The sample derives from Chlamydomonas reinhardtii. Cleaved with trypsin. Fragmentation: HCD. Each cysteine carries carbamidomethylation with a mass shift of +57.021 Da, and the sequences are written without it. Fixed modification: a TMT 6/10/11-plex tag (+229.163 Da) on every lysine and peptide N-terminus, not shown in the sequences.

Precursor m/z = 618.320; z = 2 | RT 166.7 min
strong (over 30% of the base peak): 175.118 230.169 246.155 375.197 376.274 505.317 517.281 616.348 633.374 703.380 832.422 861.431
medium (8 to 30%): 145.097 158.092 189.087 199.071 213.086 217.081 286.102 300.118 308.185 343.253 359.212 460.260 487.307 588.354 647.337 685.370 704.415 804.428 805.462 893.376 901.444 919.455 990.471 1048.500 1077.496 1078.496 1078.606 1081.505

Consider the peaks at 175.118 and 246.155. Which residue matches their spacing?
Difference 71.037, in line with alanine (A) (residue mass 71.037).

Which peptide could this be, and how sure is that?
LSCGVDEAR - 0.90

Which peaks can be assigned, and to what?
175.118 [y1] | 246.155 [y2] | 375.197 [y3] | 893.376 [y8] | 343.253 [b1] | 647.337 [b4] | 861.431 [b6] | 990.471 [b7] | 158.092 [y1-NH3] | 230.169 [intact tag]